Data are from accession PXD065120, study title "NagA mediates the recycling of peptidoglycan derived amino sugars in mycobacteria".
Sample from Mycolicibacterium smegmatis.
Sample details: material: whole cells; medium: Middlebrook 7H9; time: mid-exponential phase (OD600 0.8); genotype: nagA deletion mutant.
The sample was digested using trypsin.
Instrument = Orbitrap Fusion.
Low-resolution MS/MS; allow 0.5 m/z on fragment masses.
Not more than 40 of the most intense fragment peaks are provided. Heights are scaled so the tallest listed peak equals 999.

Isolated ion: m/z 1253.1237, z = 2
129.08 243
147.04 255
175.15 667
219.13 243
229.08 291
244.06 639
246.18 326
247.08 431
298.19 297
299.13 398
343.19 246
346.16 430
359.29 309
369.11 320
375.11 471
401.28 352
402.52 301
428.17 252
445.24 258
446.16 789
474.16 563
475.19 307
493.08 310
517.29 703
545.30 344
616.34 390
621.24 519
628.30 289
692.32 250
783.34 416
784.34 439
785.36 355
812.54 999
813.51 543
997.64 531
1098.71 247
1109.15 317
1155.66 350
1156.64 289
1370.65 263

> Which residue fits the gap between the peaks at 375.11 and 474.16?
The spacing of 99.05 matches valine (V), whose residue mass is 99.07.

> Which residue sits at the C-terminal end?
Arginine (R)

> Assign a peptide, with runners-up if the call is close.
GADMVFVTAGEGGGTGTGGAPVVASIAR
ID confidence: confident

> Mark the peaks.
129.08 = b2; 175.15 = y1; 229.08 = y2-NH3; 244.06 = b3; 246.18 = y2; 359.29 = y3; 375.11 = b4; 428.17 = y4-H2O; 446.16 = y4; 474.16 = b5; 517.29 = y5; 616.34 = y6; 621.24 = b6; 692.32 = a7; 812.54 = y8; 813.51 = y8 13C; 997.64 = y11; 1098.71 = y12; 1155.66 = y13; 1156.64 = y13 13C; 1370.65 = y16

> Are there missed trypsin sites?
No missed sites.

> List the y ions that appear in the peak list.
y1, y2, y3, y4, y5, y6, y8, y11, y12, y13 and y16.